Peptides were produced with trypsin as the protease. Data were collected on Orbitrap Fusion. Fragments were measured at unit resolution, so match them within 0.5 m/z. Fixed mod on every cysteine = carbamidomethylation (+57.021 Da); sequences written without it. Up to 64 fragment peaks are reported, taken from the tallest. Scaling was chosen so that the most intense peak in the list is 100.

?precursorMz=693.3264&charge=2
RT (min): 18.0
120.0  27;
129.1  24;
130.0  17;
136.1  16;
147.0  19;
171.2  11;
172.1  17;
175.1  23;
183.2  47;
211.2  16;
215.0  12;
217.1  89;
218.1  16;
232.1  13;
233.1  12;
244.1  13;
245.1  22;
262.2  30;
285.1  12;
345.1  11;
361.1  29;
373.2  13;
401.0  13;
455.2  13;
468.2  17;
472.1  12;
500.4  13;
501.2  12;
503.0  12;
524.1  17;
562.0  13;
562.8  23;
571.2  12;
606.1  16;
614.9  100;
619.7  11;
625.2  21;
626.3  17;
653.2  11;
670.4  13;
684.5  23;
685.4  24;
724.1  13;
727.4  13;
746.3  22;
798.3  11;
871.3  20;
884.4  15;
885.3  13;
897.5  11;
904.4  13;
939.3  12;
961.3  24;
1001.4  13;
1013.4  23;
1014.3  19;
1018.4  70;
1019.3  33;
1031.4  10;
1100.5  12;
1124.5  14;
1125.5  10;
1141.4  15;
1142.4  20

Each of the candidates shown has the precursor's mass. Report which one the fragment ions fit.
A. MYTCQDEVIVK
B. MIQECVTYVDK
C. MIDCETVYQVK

MIQECVTYVDK (B).

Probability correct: 99%
Labelled peaks:
129.1  y1-H2O
136.1  immonium Y
147.0  y1
217.1  a2
244.1  y2-H2O
245.1  b2
262.2  y2
345.1  a3
361.1  y3
373.2  b3
524.1  y4
571.2  y9(2+)
625.2  y5
684.5  prec-H2O(2+)
884.4  y7
1013.4  y8
1014.3  y8 iso1
1124.5  b9
1125.5  b9 iso1
1141.4  y9